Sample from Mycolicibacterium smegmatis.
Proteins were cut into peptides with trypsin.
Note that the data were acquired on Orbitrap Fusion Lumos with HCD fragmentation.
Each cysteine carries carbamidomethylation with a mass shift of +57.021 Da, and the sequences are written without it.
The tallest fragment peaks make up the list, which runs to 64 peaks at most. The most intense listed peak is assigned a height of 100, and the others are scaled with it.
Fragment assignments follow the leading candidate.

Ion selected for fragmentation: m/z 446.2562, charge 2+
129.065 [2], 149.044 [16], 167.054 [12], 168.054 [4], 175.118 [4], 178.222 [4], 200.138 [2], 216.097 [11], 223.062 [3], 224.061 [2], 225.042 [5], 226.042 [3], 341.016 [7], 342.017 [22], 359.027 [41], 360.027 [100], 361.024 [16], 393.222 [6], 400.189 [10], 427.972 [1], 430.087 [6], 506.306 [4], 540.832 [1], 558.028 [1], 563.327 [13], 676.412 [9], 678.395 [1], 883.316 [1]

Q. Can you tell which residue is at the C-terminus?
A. It is arginine (R).

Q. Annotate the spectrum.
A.
175.118: y1 +R
393.222: y3 +AF
506.306: y4 +I
563.327: y5 +G
676.412: y6 +L
216.097: b2 +TN

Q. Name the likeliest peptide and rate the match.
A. TNLGIAFR
P(correct): 99%
Not ruled out: none in contention

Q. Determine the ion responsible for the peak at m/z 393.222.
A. You are looking at y3 at m/z 393.222, which corresponds to the last 3 residues (AFR), charge 1+.

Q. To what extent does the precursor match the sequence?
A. The calculated m/z equals 446.2560; accordingly, the error equals +0.5 ppm.

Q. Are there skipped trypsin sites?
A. No site was missed.

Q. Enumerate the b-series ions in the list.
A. b2.